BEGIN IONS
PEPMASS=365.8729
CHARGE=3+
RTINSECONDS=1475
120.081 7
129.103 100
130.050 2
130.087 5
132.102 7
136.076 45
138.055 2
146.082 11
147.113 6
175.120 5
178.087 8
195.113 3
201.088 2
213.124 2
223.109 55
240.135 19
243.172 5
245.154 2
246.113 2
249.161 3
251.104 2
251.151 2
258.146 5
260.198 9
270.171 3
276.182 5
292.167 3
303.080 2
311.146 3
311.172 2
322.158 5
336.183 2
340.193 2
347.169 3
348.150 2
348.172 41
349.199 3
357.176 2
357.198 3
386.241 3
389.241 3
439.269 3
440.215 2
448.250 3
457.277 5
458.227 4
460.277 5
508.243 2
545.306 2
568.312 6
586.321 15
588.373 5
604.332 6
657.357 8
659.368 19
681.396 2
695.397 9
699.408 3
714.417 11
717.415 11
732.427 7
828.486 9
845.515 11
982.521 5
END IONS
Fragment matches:
132.102	y1+
260.198	y2+
389.241	y3+
460.277	y4+
588.373	y5+
717.415	y6+
845.515	y7+
251.104	b2+
508.243	b4+
243.172	y2-NH3+
699.408	y6-H2O+
828.486	y7-NH3+
246.113	b4-NH3++
223.109	a2+
386.241	int KEK
457.277	int KEKA
458.227	int EKAE
136.076	imm. Y
Candidate: SYKEKAEKL
Chance of being right: 99%
Molecular formula: C49H82N12O16
Precursor error: -0.3 ppm
Explained intensity: 34%
Bond coverage: 7 of 8
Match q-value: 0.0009
From protein: A-kinase anchor protein 9 (AKAP9, Q99996)
Residues: 2707-2715
Taxon: Homo sapiens
Measured neutral mass: 1094.597 Da
Order not shown by the fragments: S1-Y2

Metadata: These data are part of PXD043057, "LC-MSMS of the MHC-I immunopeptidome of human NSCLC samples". Sample organism: Homo sapiens. Recorded for this sample: material: lung tumor tissue; clinical group: non-small cell lung carcinoma; extract: MHC class I immunoprecipitation (W6/32), eluted peptides. There was no protease digestion in this experiment. Instrument | orbitrap.